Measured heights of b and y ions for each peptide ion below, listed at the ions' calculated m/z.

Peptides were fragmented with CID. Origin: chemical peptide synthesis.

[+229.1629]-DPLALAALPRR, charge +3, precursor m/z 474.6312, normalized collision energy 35
175.119:0.14 "y1"
214.640:0.05 "y3^2"
271.182:0.05 "y4^2"
306.701:0.05 "y5^2"
342.219:0.07 "y6^2"
345.197:0.28 "b1"
398.761:0.08 "y7^2"
428.273:0.50 "y3"
434.280:0.04 "y8^2"
442.250:0.05 "b2"
539.348:1.00 "y10^2"
541.357:0.09 "y4"
555.334:0.14 "b3"
612.394:0.13 "y5"
624.387:0.34 "b10^2"
626.371:0.63 "b4"
683.431:0.08 "y6"
739.455:0.18 "b5"
796.515:0.01 "y7"
810.492:0.06 "b6"
881.529:0.13 "b7"
994.613:0.02 "b8"

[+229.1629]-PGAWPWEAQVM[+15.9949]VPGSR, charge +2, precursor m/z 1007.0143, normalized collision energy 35
384.244:0.25 "b2"
416.225:0.38 "y4"
455.282:0.62 "b3"
641.361:1.00 "b4"
924.493:0.12 "b6"
960.493:0.25 "y9"
1053.536:0.38 "b7"
1252.631:0.12 "b9"
1351.700:0.12 "b10"
1372.668:0.88 "y12"
1558.747:0.12 "y13"
1597.803:0.12 "b12"

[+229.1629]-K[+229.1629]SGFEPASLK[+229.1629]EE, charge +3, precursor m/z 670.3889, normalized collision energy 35
294.218:0.02 "b1^2"
337.734:0.02 "b2^2"
366.244:0.07 "b3^2"
439.779:0.14 "b4^2"
501.787:0.10 "y7^2"
504.300:1.00 "b5^2"
552.826:0.23 "b6^2"
587.428:0.04 "b1"
588.345:0.24 "b7^2"
631.861:0.12 "b8^2"
634.361:0.18 "y3"
639.843:0.01 "y9^2"
688.403:0.05 "b9^2"
731.482:0.02 "b3"
747.445:0.09 "y4"
834.477:0.20 "y5"
867.032:0.02 "b10^2"
878.550:0.06 "b4"
905.514:0.07 "y6"
1002.567:0.49 "y7"
1007.593:0.20 "b5"
1131.609:0.03 "y8"
1175.682:0.01 "b7"
1422.731:0.01 "y11"

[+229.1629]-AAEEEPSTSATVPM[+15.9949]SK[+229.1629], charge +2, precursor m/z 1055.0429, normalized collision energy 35
463.308:0.06 "y2"
501.287:0.19 "b3"
630.330:0.31 "b4"
707.396:1.00 "y4"
759.372:0.81 "b5"
806.464:0.06 "y5"
907.512:0.06 "y6"
978.549:0.06 "y7"
1131.537:0.06 "b9"
1202.574:0.12 "b10"
1303.621:0.25 "b11"
1350.714:0.38 "y11"
1402.690:0.75 "b12"

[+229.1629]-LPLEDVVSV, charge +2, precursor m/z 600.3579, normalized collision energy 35
205.118:0.37 "y2"
304.187:0.11 "y3"
343.254:0.11 "b1"
518.282:0.03 "y5"
797.461:0.11 "b5"
857.461:0.09 "y8"
896.529:0.49 "b6"
995.597:1.00 "b7"

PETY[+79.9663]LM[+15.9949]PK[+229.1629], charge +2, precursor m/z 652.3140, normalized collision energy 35
227.103:0.02 "b2"
328.150:0.03 "b3"
376.276:0.09 "y1"
473.328:0.82 "y2"
488.742:0.03 "y5^2"
539.266:0.08 "y6^2"
571.180:0.08 "b4"
603.788:0.12 "y7^2"
620.364:1.00 "y3"
684.264:0.13 "b5"
733.448:0.11 "y4"
831.299:0.23 "b6"
928.352:0.02 "b7"
976.478:0.03 "y5"
1077.525:0.07 "y6"

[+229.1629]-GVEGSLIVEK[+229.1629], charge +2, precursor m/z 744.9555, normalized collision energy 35
287.192:0.30 "b1"
376.276:0.97 "y1"
386.260:0.50 "b2"
487.808:0.28 "y7^2"
505.318:0.77 "y2"
515.303:1.00 "b3"
572.324:0.20 "b4"
601.863:0.05 "y9^2"
604.387:0.92 "y3"
659.356:0.50 "b5"
717.471:0.68 "y4"
772.440:0.63 "b6"
830.555:0.18 "y5"
885.524:0.60 "b7"
917.587:0.10 "y6"
974.608:0.60 "y7"
984.593:0.38 "b8"
1103.651:0.30 "y8"
1113.635:0.32 "b9"

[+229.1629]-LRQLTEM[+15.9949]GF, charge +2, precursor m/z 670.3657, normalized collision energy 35
223.108:0.04 "y2"
343.254:0.06 "b1"
370.143:0.09 "y3"
370.753:0.04 "b4^2"
485.798:1.00 "b6^2"
499.186:0.11 "y4"
559.315:0.49 "b7^2"
587.826:0.30 "b8^2"
600.233:0.05 "y5"
627.414:0.05 "b3"
713.317:0.03 "y6"
740.498:0.14 "b4"
841.376:0.08 "y7"
970.588:0.19 "b6"
997.477:0.06 "y8"
1117.624:0.04 "b7"

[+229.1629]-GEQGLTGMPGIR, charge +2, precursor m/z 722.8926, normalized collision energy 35
287.192:0.08 "b1"
288.203:0.02 "y2"
345.224:0.02 "y3"
416.234:0.33 "b2"
442.277:0.30 "y4"
515.279:0.02 "y10^2"
544.293:0.20 "b3"
573.318:0.07 "y5"
601.314:0.21 "b4"
630.339:0.20 "y6"
731.387:0.16 "y7"
815.446:0.16 "b6"
844.471:0.10 "y8"
872.468:0.45 "b7"
901.492:0.33 "y9"
1003.508:1.00 "b8"
1029.551:0.35 "y10"
1100.561:0.02 "b9"
1157.582:0.13 "b10"
1158.594:0.14 "y11"
1270.666:0.22 "b11"

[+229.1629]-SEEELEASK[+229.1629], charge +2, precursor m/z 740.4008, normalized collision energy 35
317.202:0.15 "b1"
376.276:0.28 "y1"
446.245:0.36 "b2"
463.308:0.44 "y2"
534.345:0.97 "y3"
575.287:0.55 "b3"
582.303:0.04 "y8^2"
663.387:0.67 "y4"
704.330:0.93 "b4"
776.472:0.62 "y5"
817.414:0.58 "b5"
905.514:0.48 "y6"
946.457:1.00 "b6"
1017.494:0.46 "b7"
1034.557:0.39 "y7"
1104.526:0.20 "b8"
1163.599:0.18 "y8"

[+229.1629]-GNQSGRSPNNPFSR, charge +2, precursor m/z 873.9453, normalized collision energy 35
287.192:0.05 "b1"
401.235:0.15 "b2"
506.272:0.50 "y4"
507.270:0.15 "b8^2"
529.293:0.30 "b3"
564.291:0.15 "b9^2"
609.802:0.05 "y11^2"
616.325:0.25 "b4"
620.315:0.20 "y5"
621.313:0.50 "b10^2"
669.839:0.20 "b11^2"
673.347:0.20 "b5"
673.832:0.15 "y12^2"
730.853:0.15 "y13^2"
734.358:0.15 "y6"
743.373:0.55 "b12^2"
786.889:0.70 "b13^2"
829.448:0.95 "b6"
831.411:1.00 "y7"
916.480:0.30 "b7"
918.443:0.80 "y8"
1013.533:0.05 "b8"
1127.575:0.25 "b9"
1131.565:0.05 "y10"
1218.597:0.05 "y11"
1241.618:0.50 "b10"
1572.772:0.35 "b13"

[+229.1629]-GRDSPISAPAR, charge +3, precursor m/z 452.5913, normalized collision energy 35
172.108:0.02 "y3^2"
175.119:0.21 "y1"
207.627:0.01 "y4^2"
222.150:0.15 "b2^2"
246.156:0.01 "y2"
279.664:0.96 "b3^2"
287.192:0.03 "b1"
323.180:0.38 "b4^2"
343.209:0.17 "y3"
356.211:0.04 "y7^2"
371.706:0.03 "b5^2"
399.727:0.01 "y8^2"
414.246:0.36 "y4"
428.248:0.13 "b6^2"
457.241:0.02 "y9^2"
471.764:0.22 "b7^2"
501.278:0.74 "y5"
507.283:0.43 "b8^2"
555.809:0.36 "b9^2"
558.320:0.05 "b3"
591.327:1.00 "b10^2"
614.362:0.13 "y6"
711.415:0.34 "y7"
798.447:0.27 "y8"
855.489:0.01 "b6"
913.474:0.02 "y9"
1013.558:0.03 "b8"

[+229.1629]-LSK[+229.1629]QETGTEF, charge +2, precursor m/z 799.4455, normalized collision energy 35
343.254:0.05 "b1"
430.286:0.02 "b2"
522.826:0.28 "b5^2"
573.350:0.16 "b6^2"
601.861:0.13 "b7^2"
652.385:0.30 "b8^2"
716.906:1.00 "b9^2"
787.544:0.03 "b3"
915.603:0.04 "b4"
1044.645:0.06 "b5"
1145.693:0.02 "b6"
1168.605:0.03 "y8"
1202.714:0.01 "b7"
1255.637:0.10 "y9"
1303.762:0.01 "b8"